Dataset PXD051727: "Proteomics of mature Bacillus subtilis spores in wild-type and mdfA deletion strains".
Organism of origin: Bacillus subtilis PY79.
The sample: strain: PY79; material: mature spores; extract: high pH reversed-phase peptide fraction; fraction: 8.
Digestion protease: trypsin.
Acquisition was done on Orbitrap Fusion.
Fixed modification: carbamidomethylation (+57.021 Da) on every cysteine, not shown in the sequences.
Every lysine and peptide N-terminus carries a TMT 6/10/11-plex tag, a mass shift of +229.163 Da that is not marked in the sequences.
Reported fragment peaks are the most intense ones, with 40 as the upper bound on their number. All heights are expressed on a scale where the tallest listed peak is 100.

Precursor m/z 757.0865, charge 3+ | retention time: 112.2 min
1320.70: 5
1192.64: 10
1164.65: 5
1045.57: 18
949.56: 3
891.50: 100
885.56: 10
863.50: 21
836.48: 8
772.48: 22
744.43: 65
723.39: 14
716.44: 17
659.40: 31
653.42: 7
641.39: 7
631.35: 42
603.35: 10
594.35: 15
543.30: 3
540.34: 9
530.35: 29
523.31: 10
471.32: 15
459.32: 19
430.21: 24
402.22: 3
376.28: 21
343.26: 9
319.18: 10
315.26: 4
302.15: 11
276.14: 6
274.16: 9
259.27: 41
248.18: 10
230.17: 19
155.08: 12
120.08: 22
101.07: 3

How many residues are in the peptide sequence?
It contains 15 residues.

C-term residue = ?
Lysine, symbol K.

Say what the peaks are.
376.28 -> y1, 523.31 -> y2, 594.35 -> y3, 723.39 -> y4, 836.48 -> y5, 949.56 -> y6, 343.26 -> b1, 471.32 -> b2, 631.35 -> b3, 744.43 -> b4, 891.50 -> b5, 1045.57 -> b7, 1192.64 -> b8, 1320.70 -> b9, 459.32 -> y2-CH4SO, 530.35 -> y3-CH4SO, 659.40 -> y4-CH4SO, 772.48 -> y5-CH4SO, 885.56 -> y6-CH4SO, 315.26 -> a1, 603.35 -> a3, 716.44 -> a4, 863.50 -> a5, 1164.65 -> a8, 155.08 -> int PG, 276.14 -> int FQ, 302.15 -> int FPG, 430.21 -> int PGFQ, 543.30 -> int PGFQL, 101.07 -> immonium Q, 120.08 -> immonium F, 230.17 -> tag ion

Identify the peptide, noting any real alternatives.
IQCLFPGFQLLEAM[Oxidation]K (confidence 99%)

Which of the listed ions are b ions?
b1, b2, b3, b4, b5, b7, b8 and b9.

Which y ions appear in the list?
y1, y2, y3, y4, y5 and y6.